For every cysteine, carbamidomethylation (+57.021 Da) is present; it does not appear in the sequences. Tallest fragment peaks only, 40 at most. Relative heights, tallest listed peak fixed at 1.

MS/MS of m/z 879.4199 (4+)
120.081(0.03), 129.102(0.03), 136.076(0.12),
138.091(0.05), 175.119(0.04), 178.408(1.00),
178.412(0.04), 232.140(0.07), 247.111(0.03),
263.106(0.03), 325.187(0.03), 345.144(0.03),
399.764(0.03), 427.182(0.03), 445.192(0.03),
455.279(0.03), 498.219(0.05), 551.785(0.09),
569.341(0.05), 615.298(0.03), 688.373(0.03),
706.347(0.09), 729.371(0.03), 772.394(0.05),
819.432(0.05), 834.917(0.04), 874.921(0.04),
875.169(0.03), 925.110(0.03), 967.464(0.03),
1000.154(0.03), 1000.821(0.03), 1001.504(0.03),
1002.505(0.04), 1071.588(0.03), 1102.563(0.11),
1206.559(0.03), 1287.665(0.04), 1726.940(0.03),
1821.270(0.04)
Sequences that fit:
1. DDLTAVQGTTPYTHSNPGTPIN(+0.98)MPWLGSTQTGR - long shot
2. DDLTAVQGTTPYTHSN(+0.98)PGTPINMPWLGSTQTGR - long shot
3. DDLTAVQGTTPYTHSNPGTPINMPWLGSTQTGR picked at isotope +1 - long shot
4. DDLTAVQ(+0.98)GTTPYTHSNPGTPINMPWLGSTQTGR - long shot
Neutral mass: 3513.650 Da
Interpreted peaks (first sequence): immonium Y at 136.08, y10 at 1102.56, y7 at 706.35, y10++ at 551.79, y2 at 232.14, y8 at 819.43, b5-H2O at 498.22, y1 at 175.12, p-H2O++++ at 874.92, p-NH3++++ at 875.17, b6 at 615.30, y27+++ at 967.46, b4-H2O at 427.18, b4 at 445.19

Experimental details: The analysed material came from Homo sapiens. The sample: strain: U2OS; material: cells; genotype: DMXL1-mNeonGreen tagged; extract: anti-mNeonGreen immunoprecipitate, DSSO cross-linked peptides. enzyme=trypsin. MS instrument: Orbitrap Fusion Lumos | fragmentation: HCD.